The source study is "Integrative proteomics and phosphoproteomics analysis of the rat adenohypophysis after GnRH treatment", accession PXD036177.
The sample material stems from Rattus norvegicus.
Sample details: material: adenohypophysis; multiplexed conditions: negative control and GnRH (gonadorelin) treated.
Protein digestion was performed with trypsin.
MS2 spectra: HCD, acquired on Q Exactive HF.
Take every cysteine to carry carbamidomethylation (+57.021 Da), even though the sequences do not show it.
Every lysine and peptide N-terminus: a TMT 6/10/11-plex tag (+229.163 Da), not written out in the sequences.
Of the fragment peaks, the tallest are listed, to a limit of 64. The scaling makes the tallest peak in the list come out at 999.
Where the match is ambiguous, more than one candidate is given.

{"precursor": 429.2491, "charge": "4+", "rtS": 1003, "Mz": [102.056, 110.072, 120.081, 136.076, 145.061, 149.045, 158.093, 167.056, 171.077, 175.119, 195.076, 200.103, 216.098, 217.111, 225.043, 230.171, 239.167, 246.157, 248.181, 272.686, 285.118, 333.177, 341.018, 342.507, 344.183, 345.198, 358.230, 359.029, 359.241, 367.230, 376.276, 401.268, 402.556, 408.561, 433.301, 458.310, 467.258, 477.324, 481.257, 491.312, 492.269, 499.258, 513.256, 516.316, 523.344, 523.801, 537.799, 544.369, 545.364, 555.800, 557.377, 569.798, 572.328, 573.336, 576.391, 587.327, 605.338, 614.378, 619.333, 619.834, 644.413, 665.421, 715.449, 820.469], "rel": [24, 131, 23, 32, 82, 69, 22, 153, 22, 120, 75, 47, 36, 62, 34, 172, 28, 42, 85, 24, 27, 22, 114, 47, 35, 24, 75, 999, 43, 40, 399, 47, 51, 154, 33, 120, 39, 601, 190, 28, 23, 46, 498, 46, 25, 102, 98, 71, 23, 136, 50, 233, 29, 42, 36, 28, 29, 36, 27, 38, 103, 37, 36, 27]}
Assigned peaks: 102.06: immonium E; 110.07: immonium H; 230.17: tag ion; 239.17: y2++; 342.51: b6+++; 376.28: y1; 477.32: y2; 513.26: b6++; 569.80: b7++; 576.39: y3; 619.33: b8++; 619.83: b8++ isotope
Top hit: EM[Oxidation]HRPELVTK
Match probability: 90%
Modified residues: oxidation on M2
Error: +1.4 ppm
Share of listed intensity explained: 36%
Organism: Rattus norvegicus
Order not shown by the fragments: E1-E6